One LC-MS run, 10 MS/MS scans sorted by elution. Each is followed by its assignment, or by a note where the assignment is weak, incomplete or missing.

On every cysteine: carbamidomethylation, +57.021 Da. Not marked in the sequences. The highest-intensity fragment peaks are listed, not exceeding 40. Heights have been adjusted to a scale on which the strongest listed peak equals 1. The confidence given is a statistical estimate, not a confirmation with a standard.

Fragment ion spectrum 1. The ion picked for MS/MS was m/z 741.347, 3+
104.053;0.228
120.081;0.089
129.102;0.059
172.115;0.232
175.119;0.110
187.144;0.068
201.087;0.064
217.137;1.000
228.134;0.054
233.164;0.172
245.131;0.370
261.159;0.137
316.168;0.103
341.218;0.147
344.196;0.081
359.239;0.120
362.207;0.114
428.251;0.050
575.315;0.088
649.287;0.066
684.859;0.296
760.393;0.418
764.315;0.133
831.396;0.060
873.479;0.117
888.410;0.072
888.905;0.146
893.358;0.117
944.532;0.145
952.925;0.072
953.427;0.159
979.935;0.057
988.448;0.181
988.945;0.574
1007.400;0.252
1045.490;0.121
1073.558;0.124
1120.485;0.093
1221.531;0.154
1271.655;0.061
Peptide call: MLAEDDDDNKEAIGQTDALR isolated at M+2 [95%]
Organism: Marchantia polymorpha; Residues whose order the peaks leave open: M1-L2, D5-K10, E11-A12, G14-Q15, T16-D17, A18-L19
Peak assignments: 104.053 imm. M, 175.119 y1, 201.087 internal AE, 217.137 a2, 245.131 b2, 316.168 b3, 359.239 y3, 575.315 y5, 760.393 y7, 873.479 y8, 888.410 y16++, 888.905 y16++ M+1, 952.925 y17++, 953.427 y17++ M+1, 979.935 y18-NH3++, 988.448 y18++, 988.945 y18++ M+1, 1073.558 y10

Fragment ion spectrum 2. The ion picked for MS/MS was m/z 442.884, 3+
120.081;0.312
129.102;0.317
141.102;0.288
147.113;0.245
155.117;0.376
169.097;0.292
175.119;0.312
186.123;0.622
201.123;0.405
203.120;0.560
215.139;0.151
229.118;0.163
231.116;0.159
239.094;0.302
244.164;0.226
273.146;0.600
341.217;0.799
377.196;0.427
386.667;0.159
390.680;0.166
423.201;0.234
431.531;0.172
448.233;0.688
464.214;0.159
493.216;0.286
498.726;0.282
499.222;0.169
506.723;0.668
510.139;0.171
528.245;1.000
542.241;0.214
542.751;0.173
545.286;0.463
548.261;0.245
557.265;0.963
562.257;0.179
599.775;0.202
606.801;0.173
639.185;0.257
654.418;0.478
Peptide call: unknown

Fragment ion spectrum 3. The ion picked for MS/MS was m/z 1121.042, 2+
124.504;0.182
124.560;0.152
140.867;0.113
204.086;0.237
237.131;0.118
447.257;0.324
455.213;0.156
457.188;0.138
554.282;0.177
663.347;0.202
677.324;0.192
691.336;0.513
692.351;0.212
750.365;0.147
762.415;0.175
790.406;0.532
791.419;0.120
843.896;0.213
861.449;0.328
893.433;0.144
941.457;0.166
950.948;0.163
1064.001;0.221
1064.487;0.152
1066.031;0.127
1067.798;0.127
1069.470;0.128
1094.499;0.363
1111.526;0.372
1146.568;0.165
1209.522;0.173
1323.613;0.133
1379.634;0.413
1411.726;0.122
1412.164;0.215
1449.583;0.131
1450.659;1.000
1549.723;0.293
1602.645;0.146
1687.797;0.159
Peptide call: LPEDVHVAGIDSQETSDSGGVK isolated at M+1 [99%]
Organism: Marchantia polymorpha; Residues whose order the peaks leave open: P2-E3, G9-I10, S12-E14, T15-D17, S18-K22
Peak assignments: 447.257 y5, 455.213 b4, 554.282 b5, 663.347 a6, 677.324 internal PEDVHV, 691.336 b6, 750.365 y8, 762.415 a7, 790.406 b7, 843.896 y17++, 861.449 b8, 893.433 y18++, 950.948 y19++, 1064.001 y21++, 1094.499 y11, 1111.526 parent-H2O++, 1146.568 b11, 1209.522 y12, 1379.634 y14, 1450.659 y15, 1549.723 y16

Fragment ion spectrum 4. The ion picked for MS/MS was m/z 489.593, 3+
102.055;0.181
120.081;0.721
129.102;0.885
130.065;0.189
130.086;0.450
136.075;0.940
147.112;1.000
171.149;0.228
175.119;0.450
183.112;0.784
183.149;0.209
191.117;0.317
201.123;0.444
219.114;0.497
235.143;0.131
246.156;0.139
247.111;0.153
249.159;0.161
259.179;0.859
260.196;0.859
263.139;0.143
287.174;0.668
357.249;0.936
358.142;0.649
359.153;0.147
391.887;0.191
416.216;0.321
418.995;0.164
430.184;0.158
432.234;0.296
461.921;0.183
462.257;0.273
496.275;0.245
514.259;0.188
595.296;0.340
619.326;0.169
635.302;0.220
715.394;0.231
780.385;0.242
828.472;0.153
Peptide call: EVM[Oxidation]VYLDKDPLK isolated at M+1 [99%]
Residues whose order the peaks leave open: E1-V2, M3-V4, D7-D9
Peak assignments: 102.055 a1, 129.102 y1-H2O, 130.086 y1-NH3, 136.075 imm. Y, 147.112 y1, 201.123 a2, 219.114 internal VM[Oxidation]-CO, 235.143 internal VY-CO, 247.111 internal VM[Oxidation], 260.196 y2, 263.139 internal VY, 357.249 y3, 358.142 b3-H2O, 359.153 internal DKD, 496.275 y8++, 619.326 y10++, 715.394 y6, 828.472 y7

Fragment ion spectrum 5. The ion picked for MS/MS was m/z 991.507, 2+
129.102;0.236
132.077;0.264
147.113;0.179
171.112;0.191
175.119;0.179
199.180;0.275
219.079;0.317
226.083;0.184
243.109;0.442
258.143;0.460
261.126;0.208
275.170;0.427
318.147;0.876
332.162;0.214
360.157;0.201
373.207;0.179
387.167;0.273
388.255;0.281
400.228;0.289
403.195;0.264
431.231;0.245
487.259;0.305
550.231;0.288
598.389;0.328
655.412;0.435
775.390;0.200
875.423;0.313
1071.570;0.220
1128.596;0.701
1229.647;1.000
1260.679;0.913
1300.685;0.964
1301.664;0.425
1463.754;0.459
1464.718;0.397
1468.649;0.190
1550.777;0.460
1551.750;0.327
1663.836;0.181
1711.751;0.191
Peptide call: VAM[Oxidation]LSYATGNSNTGPLIQK isolated at M+1 [99%]
Residues whose order the peaks leave open: V1-A2, N10-T13, P15-L16
Peak assignments: 129.102 y1-H2O, 147.113 y1, 171.112 b2, 219.079 internal AM[Oxidation], 258.143 y2-NH3, 261.126 internal M[Oxidation]L, 275.170 y2, 318.147 b3, 332.162 internal AM[Oxidation]L, 388.255 y3, 431.231 b4, 598.389 y5, 655.412 y6, 1071.570 y10, 1128.596 y11, 1229.647 y12, 1300.685 y13, 1463.754 y14, 1550.777 y15

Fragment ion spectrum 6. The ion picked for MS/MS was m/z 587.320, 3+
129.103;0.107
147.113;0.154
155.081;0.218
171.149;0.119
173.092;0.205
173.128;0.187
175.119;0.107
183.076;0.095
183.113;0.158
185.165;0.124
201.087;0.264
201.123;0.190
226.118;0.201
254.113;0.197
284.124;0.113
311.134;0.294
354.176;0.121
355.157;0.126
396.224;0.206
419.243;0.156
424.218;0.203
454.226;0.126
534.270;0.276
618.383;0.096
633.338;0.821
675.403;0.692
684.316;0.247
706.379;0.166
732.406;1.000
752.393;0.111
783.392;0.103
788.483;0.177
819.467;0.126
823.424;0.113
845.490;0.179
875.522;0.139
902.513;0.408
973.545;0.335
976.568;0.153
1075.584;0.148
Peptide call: VTEPGEAVTSLGSTLAVK isolated at M+1 [90%]
Residues whose order the peaks leave open: V1-T2, E3-A7, S13-V17
Peak assignments: 129.103 y1-H2O, 147.113 y1, 173.128 a2, 183.113 b2-H2O, 201.123 b2, 284.124 internal EPG, 454.226 internal PGEAV, 618.383 y6, 675.403 y7, 684.316 b7, 706.379 y15-H2O++, 783.392 b8, 788.483 y8, 875.522 y9, 976.568 y10

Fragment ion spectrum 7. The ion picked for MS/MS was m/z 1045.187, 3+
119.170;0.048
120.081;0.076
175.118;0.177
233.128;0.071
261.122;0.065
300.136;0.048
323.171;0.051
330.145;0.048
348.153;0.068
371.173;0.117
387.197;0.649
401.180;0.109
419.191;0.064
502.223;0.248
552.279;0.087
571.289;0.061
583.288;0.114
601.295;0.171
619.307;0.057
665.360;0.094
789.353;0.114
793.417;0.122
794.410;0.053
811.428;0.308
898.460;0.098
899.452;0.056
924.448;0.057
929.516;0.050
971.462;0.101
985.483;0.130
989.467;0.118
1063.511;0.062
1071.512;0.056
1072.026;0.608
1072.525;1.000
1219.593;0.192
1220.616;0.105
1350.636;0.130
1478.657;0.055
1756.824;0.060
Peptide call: SLPYSAPMAAPPQTQLQMFSSSPLVDPDR isolated at M+2 [90%]
Residues whose order the peaks leave open: S1-A6, P7-A10, P11-Q17, P23-L24, P27-D28
Peak assignments: 120.081 imm. F, 175.118 y1, 233.128 internal PY-CO, 261.122 internal PY, 300.136 internal APM, 323.171 internal PPQ, 330.145 internal PYS-H2O, 348.153 internal PYS, 371.173 internal APMA, 387.197 y3, 419.191 internal PYSA, 502.223 y4, 552.279 internal PPQTQ, 583.288 y5-H2O, 601.295 y5, 619.307 b6, 665.360 internal PPQTQL, 793.417 y7-H2O, 794.410 y7-NH3, 811.428 y7, 898.460 y8, 971.462 b10-H2O, 985.483 y9, 989.467 b10, 1063.511 y19-NH3++, 1072.026 y19++, 1072.525 y10, 1219.593 y11, 1350.636 y12

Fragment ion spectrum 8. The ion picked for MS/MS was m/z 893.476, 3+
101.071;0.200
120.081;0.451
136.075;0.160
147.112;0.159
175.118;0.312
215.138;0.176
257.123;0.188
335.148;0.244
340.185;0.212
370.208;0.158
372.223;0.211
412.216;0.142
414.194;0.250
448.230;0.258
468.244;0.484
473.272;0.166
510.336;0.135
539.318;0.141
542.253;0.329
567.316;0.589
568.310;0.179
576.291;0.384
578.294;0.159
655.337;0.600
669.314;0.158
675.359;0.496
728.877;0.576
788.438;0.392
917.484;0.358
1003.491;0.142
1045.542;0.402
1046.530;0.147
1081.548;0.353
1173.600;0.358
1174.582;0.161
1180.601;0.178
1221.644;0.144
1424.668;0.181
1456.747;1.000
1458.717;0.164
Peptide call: GDLGAQIPLEQVPSVQQEIVQLCR isolated at M+1 [99%]
Organism: Marchantia polymorpha; Residues whose order the peaks leave open: G1-A5, P8-V12, P13-V15
Peak assignments: 101.071 imm. Q, 175.118 y1, 257.123 internal QQ, 335.148 y2, 340.185 internal PLE, 370.208 internal LGAQ, 412.216 internal QVPS, 414.194 b5, 448.230 y3, 468.244 internal PLEQ, 542.253 b6, 567.316 internal PLEQV, 576.291 y4, 578.294 y9-H2O++, 655.337 b7, 669.314 internal PSVQQE, 675.359 y5, 728.877 y12++, 788.438 y6, 917.484 y7, 1045.542 y8, 1173.600 y9, 1221.644 b12, 1456.747 y12

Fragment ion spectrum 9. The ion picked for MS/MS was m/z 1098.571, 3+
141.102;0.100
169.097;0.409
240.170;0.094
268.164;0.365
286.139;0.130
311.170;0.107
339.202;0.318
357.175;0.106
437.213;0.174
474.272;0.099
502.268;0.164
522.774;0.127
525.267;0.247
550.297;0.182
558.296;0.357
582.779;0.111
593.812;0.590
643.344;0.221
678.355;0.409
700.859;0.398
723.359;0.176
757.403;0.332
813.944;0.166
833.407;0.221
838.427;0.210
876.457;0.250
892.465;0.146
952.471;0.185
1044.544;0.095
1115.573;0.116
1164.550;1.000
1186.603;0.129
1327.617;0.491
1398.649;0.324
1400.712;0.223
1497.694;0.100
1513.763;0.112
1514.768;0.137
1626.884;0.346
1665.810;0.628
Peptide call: DAHILQPTPAAAVDLLPAVAYPDNPSTSFATK isolated at M+2 [99%]
Residues whose order the peaks leave open: D1-I4, P7-T8, P9-A10, P17-V19, P22-D23, P25-K32
Peak assignments: 141.102 internal PA-CO, 169.097 internal PA, 268.164 internal PAV, 286.139 internal AVD, 311.170 internal PAAA, 339.202 internal LQP, 357.175 internal AAVD, 437.213 b4, 502.268 internal PAVAY, 522.774 b10++, 525.267 internal PAAAVD, 550.297 b5, 558.296 b11++, 582.779 y11++, 593.812 b12++, 643.344 b13++, 678.355 b6, 700.859 b14++, 723.359 y7-H2O, 757.403 b15++, 813.944 b16++, 833.407 y16++, 838.427 y8, 876.457 b8, 952.471 y9, 1044.544 b10, 1115.573 b11, 1164.550 y11, 1327.617 y12, 1398.649 y13, 1400.712 b14, 1513.763 b30-H2O++, 1626.884 b16, 1665.810 y16

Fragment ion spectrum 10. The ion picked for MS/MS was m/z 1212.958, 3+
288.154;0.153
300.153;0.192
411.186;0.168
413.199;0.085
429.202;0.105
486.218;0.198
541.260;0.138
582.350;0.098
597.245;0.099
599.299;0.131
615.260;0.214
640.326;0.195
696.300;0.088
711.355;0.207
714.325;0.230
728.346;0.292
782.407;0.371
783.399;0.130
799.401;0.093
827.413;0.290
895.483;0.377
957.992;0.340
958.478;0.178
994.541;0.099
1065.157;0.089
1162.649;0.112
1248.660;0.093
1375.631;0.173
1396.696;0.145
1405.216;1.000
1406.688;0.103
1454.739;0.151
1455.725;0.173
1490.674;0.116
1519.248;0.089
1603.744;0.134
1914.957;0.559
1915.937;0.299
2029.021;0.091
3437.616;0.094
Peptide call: IADEGLEVPTDVQVAAIPTILDGHDAAIQSFTGSGK isolated at M+1 [90%]
Organism: Marchantia polymorpha; Residues whose order the peaks leave open: I1-D3, P9-D11, V12-I17, P18-I20, D22-K36
Peak assignments: 300.153 b3, 411.186 b4-H2O, 413.199 internal VPTD, 429.202 b4, 486.218 b5, 541.260 internal PTDVQ, 599.299 b6, 640.326 internal PTDVQV, 728.346 b7, 827.413 b8, 957.992 y19++, 1248.660 y25++, 1396.696 y28-NH3++, 1405.216 y28++, 1454.739 y29++, 1490.674 y15, 1519.248 y30++, 1603.744 y16, 1914.957 y19

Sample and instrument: The specimen is from Marchantia polymorpha. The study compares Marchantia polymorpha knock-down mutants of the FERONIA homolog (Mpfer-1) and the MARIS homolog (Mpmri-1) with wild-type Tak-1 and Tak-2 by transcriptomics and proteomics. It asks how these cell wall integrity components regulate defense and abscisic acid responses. The sample: run type: fraction series; material: thallus with rhizoids; pooled conditions: Tak-1, Tak-2, Mpfer-1, Mpmri-1; extract: strong cation exchange fractionation; fraction: SCX fraction 5. Proteins were cut into peptides with trypsin. MS2 spectra: HCD, acquired on Q Exactive Plus.